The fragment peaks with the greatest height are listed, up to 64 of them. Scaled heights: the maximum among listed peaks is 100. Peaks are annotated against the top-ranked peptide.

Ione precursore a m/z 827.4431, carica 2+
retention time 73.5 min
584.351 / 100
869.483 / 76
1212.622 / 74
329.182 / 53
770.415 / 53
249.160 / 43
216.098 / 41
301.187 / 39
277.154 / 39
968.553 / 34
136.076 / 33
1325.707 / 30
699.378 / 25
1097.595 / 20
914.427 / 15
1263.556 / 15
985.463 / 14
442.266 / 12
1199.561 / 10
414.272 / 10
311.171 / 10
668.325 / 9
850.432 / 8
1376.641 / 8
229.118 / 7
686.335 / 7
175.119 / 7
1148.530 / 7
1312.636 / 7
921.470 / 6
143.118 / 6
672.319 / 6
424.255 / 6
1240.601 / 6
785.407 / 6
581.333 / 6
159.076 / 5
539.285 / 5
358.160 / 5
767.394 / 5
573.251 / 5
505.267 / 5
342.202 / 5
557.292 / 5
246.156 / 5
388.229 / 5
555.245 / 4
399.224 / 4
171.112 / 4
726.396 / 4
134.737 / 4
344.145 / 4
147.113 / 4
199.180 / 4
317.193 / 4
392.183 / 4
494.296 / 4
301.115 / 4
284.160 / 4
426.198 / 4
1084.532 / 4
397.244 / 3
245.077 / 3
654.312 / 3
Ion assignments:
- 143.118: int(GL-CO)
- 159.076: b(2)+
- 171.112: int(GL)
- 175.119: y(1)+
- 216.098: b(3)+
- 229.118: int(ID)
- 245.077: int(DE)
- 246.156: y(2)+
- 301.187: a(4)+
- 311.171: b(4)-H2O+
- 317.193: y(3)+
- 329.182: b(4)+
- 342.202: int(LID)
- 344.145: int(DEV)
- 358.160: int(IDE)
- 388.229: y(4)+
- 399.224: int(GLID)
- 414.272: a(5)+
- 424.255: b(5)-H2O+
- 442.266: b(5)+
- 539.285: b(6)-H2O+
- 557.292: b(6)+
- 584.351: y(6)+
- 668.325: b(7)-H2O+
- 686.335: b(7)+
- 699.378: y(7)+
- 767.394: b(8)-H2O+
- 770.415: y(8)+
- 785.407: b(8)+
- 869.483: y(9)+
- 968.553: y(10)+
- 1097.595: y(11)+
- 1212.622: y(12)+
- 1325.707: y(13)+
Peptide candidates:
  SAGLIDEVVADPVAAAR - 70%
  SAGIIDEVVADPVAAAR - 30%
I/L variants: identical fragment masses.
Precursor neutral mass: 1652.872 Da
Likely co-fragmented peptide: YLIDYAGM(+15.99)ESSFLK (2+), giving y(1)+ 147.113, b(2)+ 277.154, y(4)+ 494.296, b(4)+ 505.267, y(5)+ 581.333, y(8)+ 914.427, y(9)+ 985.463, y(10)+ 1148.530, y(11)+ 1263.556, y(12)+ 1376.641

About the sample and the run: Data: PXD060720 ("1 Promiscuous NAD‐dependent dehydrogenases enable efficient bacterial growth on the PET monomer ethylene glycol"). The analysed material came from Paracoccus denitrificans SD1. Recorded for this sample: material: cells. The protein sample was treated with trypsin for digestion. How were the spectra acquired? On Orbitrap Exploris 480, using HCD.